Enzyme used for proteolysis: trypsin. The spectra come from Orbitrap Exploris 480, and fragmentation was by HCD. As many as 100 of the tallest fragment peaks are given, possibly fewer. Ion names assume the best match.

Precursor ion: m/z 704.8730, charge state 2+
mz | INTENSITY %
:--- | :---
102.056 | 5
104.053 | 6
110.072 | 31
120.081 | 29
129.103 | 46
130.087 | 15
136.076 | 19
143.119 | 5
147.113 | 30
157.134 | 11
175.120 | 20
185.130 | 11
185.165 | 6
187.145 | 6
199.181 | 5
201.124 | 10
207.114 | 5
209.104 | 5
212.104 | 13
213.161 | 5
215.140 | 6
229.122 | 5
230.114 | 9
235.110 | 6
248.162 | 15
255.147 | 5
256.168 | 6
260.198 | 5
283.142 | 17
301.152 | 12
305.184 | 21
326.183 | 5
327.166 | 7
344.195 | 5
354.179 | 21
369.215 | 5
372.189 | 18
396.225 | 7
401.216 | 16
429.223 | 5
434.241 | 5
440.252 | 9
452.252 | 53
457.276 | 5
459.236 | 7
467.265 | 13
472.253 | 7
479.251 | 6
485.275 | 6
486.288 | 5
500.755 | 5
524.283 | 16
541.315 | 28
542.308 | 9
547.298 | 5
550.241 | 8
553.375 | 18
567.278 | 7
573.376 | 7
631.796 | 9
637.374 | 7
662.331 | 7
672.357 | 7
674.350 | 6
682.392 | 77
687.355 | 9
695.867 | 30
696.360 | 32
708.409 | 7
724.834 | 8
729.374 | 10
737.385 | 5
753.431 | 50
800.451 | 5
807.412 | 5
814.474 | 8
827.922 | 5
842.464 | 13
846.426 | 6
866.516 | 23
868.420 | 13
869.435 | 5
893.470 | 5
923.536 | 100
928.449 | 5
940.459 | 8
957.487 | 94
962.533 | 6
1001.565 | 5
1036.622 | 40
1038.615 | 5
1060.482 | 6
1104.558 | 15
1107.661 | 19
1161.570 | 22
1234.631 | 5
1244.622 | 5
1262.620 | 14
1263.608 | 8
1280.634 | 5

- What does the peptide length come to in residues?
  13 residues in total.

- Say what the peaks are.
  147.11 is y1 +K, 248.16 is y2 +T, 305.18 is y3 +G, 452.25 is y4 +F, 567.28 is y5 +D, 737.39 is y7 +GL, 868.42 is y8 +M, 541.32 is b5, 672.36 is b6 +M, 729.37 is b7 +G, 842.46 is b8 +L, 957.49 is b9 +D, 479.25 is b9²⁺, 1104.56 is b10 +F, 1161.57 is b11 +G, 1262.62 is b12 +T, 129.10 is y1-H2O, 130.09 is y1-NH3, 434.24 is y4-H2O, 1234.63 is y12-H2O, 524.28 is b5-NH3, 940.46 is b9-NH3, 1244.62 is b12-H2O, 695.87 is precursor-H2O²⁺, 696.36 is precursor-NH3²⁺, 104.05 is immonium M, 120.08 is immonium F

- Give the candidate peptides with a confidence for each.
  1. RVLGDMGLDFGTK, probability 0.99
Further peaks fit a co-eluting peptide: AGTAALGLAPLAPER/2 at m/z 704.41, with 175.12 is y1, 230.11 is b3, 301.15 is b4, 372.19 is b5, 401.22 is y3, 472.25 is y4, 485.28 is b6, 682.39 is y6, 753.43 is y7, 866.52 is y8, 923.54 is y9, 1036.62 is y10, 1107.66 is y11